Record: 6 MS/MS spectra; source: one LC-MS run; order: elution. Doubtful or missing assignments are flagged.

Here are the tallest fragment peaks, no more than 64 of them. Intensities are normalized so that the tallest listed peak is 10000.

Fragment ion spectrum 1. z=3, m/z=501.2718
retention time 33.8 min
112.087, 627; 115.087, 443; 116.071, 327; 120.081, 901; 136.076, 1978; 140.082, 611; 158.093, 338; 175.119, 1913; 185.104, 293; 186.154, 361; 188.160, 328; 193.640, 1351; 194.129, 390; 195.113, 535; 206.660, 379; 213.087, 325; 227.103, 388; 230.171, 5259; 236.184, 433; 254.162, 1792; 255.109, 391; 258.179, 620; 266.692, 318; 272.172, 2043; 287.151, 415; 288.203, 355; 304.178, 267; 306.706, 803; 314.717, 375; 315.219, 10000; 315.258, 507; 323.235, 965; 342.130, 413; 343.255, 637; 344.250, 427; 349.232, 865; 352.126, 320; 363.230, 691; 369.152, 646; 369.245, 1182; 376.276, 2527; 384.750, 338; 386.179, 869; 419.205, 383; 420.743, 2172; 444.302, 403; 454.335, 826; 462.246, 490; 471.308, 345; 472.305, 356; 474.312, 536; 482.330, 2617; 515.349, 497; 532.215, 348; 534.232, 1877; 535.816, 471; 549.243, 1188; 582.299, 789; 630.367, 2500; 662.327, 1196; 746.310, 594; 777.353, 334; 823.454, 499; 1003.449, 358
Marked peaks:
mz,ion
230.171,tag ion
482.330,b2-NH3+
420.743,b5++
136.076,Y immonium
175.119,y1+
193.640,b1++
662.327,y5+
549.243,y4+
386.179,y3+
363.230,b4++
369.152,y3-NH3+
112.087,R-NH3 immonium
823.454,b5-NH3+
342.130,internal PED
255.109,y2-NH3+
1003.449,y8+
532.215,y4-NH3+
158.093,y1-NH3+
777.353,y6+
Possible peptides:
#1 [+229.1629]-RLPEDLYND[-18.0106]R (prob. 0.90)

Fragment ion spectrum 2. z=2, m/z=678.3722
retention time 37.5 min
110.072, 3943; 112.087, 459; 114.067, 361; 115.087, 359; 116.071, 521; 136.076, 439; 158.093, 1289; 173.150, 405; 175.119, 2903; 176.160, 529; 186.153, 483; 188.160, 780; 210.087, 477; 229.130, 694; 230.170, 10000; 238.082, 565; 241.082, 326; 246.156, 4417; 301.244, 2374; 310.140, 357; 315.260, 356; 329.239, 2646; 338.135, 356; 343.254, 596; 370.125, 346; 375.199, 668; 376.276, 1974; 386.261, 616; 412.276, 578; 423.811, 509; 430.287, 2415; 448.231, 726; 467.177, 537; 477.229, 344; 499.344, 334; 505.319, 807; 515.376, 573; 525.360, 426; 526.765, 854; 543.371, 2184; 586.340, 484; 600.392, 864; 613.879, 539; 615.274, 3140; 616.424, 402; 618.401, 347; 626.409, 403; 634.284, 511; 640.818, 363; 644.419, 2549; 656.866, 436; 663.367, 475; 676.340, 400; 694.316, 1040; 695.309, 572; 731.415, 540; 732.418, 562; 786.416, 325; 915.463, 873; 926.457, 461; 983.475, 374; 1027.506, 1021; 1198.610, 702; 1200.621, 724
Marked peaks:
mz,ion
230.170,tag ion
246.156,y2+
615.274,y5+
175.119,y1+
329.239,b1+
644.419,b4+
430.287,b2+
301.244,a1+
543.371,b3+
158.093,y1-NH3+
694.316,y6-H2O+
1027.506,y9+
229.130,y2-NH3+
375.199,y3+
412.276,b2-H2O+
515.376,a3+
467.177,internal PE[-18.0106]EE
926.457,y8+
112.087,R-NH3 immonium
525.360,b3-H2O+
626.409,b4-H2O+
616.424,a4+
310.140,internal TPE[-18.0106]
338.135,internal PE[-18.0106]E
370.125,internal E[-18.0106]EE
241.082,internal E[-18.0106]E
Possible peptides:
#1 [+229.1629]-VTLTPE[-18.0106]EEAR (prob. 0.45)
#2 [+229.1629]-VTLTPEE[-18.0106]EAR (prob. 0.45)

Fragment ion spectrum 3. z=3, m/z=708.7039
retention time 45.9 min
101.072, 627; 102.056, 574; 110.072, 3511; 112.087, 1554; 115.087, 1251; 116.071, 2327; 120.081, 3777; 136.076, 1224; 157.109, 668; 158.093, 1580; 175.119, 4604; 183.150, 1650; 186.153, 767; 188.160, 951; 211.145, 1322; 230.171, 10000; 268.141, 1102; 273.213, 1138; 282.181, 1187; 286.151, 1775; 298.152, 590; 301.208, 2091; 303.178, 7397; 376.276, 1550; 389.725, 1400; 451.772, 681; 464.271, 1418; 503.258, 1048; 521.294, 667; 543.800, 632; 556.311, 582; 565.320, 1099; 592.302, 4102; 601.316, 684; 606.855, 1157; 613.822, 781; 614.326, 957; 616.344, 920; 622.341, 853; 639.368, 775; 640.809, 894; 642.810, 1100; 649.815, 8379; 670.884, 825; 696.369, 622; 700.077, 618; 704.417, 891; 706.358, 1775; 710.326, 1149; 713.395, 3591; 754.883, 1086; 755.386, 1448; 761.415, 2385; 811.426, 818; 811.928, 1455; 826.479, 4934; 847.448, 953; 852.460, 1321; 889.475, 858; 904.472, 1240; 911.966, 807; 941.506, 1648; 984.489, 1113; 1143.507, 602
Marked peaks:
mz,ion
230.171,tag ion
649.815,b9++
303.178,y2+
826.479,y7+
175.119,y1+
592.302,b8++
120.081,F immonium
713.395,y6+
761.415,b5-NH3+
301.208,b1+
286.151,y2-NH3+
706.358,b10++
183.150,internal LP-CO
941.506,y8+
158.093,y1-NH3+
112.087,R-NH3 immonium
811.928,b12++ 13C
755.386,b11++ 13C
464.271,b2+
389.725,b5++
211.145,internal LP
904.472,b6-NH3+
136.076,Y immonium
282.181,internal PLA
273.213,a1+
565.320,b3+
754.883,b11++
503.258,y4+
616.344,y5+
640.809,b9-H2O++
622.341,b4+
811.426,b12++
157.109,y1-H2O+
101.072,Q immonium
696.369,y6-NH3+
102.056,E immonium
Possible peptides:
#1 [+229.1629]-AYTGRE[+14.0157]FDDLPLAEQR (prob. 0.80)
#2 [+229.1629]-AYTGREFD[+14.0157]DLPLAEQR (prob. 0.10)

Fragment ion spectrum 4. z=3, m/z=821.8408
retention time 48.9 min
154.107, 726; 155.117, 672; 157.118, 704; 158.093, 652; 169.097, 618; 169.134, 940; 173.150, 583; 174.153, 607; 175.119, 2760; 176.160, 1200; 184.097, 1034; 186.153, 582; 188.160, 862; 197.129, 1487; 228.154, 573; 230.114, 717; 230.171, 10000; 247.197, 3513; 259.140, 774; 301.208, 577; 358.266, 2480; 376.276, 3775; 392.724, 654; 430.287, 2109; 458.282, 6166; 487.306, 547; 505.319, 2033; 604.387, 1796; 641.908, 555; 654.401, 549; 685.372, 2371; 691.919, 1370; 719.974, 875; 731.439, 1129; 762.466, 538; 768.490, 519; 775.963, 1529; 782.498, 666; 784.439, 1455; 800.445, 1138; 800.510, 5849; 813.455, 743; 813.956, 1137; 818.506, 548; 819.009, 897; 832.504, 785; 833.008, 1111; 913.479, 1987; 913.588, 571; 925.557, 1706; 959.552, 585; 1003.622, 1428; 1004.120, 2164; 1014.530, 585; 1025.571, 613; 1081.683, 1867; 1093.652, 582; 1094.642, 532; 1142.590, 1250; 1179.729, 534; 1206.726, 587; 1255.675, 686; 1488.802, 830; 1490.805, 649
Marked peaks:
mz,ion
230.171,tag ion
458.282,b1+
800.510,y5+
376.276,y1+
358.266,y1-H2O+
1004.120,y14++ 13C
430.287,a1+
505.319,y2+
1081.683,y8+
604.387,y3+
925.557,internal PVIEEK[+229.1629]
775.963,b9++
1003.622,y14++
691.919,b7++
731.439,b8-H2O++
833.008,b10++ 13C
719.974,y9++
832.504,b10++
782.498,y5-H2O+
1025.571,b6+
913.588,y6+
654.401,b3+
487.306,y2-H2O+
Possible peptides:
#1 [+229.1629]-K[+100.0160]PVIEEK[+229.1629]PAIPVVEK[+229.1629] (prob. 0.90)

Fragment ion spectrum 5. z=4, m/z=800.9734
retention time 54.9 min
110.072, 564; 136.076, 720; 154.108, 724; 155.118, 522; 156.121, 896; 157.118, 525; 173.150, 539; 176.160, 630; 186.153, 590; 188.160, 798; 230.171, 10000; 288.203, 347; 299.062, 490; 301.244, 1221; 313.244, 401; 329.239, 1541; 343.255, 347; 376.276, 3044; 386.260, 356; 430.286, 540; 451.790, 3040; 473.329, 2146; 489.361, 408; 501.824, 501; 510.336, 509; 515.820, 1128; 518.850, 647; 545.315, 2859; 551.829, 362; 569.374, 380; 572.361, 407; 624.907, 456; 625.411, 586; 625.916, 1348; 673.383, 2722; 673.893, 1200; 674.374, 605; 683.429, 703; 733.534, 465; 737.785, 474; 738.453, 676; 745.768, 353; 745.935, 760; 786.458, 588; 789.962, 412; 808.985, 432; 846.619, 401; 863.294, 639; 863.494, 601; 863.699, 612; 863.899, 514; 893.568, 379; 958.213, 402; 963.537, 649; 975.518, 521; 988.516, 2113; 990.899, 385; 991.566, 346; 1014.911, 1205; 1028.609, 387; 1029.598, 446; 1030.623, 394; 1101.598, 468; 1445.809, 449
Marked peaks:
mz,ion
230.171,tag ion
376.276,y1+
451.790,b4++
515.820,b5++
136.076,Y immonium
863.494,y10-NH3++
489.361,y2+
572.361,b6++
1030.623,b5+
893.568,y5+
991.566,y6-NH3+
Possible peptides:
#1 [+229.1629]-K[+229.1629]VTDQISDIVYK[+229.1629]DDLTW[+3.9949]LK[+229.1629] (prob. 0.35)

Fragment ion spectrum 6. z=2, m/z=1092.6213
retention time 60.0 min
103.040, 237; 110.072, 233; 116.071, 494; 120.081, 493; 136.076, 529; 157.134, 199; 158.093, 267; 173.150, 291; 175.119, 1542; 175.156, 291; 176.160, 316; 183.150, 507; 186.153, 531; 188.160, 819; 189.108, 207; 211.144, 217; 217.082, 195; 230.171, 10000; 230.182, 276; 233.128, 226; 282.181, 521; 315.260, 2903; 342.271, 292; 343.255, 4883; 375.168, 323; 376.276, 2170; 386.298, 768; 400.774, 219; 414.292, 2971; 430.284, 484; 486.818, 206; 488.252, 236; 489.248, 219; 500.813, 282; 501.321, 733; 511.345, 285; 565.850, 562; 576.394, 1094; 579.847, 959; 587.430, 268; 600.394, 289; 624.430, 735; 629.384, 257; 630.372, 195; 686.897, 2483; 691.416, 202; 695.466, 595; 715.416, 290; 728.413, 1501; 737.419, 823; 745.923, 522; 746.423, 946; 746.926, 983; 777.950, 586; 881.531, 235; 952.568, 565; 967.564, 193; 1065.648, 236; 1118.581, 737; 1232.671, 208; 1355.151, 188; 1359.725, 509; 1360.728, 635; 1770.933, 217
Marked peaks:
mz,ion
230.171,tag ion
343.255,b1+
414.292,b2+
315.260,a1+
175.119,y1+
386.298,a2+
624.430,b4+
1360.728,y12+
695.466,b5+
952.568,b8+
136.076,Y immonium
282.181,internal APL
511.345,b3+
158.093,y1-NH3+
1065.648,b9+
881.531,b7+
1770.933,y16+
1232.671,y10+
Possible peptides:
#1 [+229.1629]-IAPLAEGALP[+15.9949]YNLAELQR (prob. 0.70)

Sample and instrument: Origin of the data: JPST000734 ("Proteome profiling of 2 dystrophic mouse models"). The sample derives from Mus musculus. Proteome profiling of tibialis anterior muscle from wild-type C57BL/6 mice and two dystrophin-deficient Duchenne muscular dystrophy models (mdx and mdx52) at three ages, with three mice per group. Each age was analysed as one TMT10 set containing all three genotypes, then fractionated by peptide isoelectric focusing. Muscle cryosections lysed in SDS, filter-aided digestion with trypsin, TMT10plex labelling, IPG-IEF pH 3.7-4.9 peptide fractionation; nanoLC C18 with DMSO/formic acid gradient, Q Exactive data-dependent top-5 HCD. Sample conditions: strain: C57BL/6 background; material: tibialis anterior muscle; health: mixed: healthy and Duchenne muscular dystrophy models; time: 16 weeks of age; multiplexed genotypes: wild type, mdx, mdx52 (3 mice each); fraction: IEF fraction 51. The protein sample was treated with trypsin for digestion. Fragmentation: HCD; instrument: Q Exactive.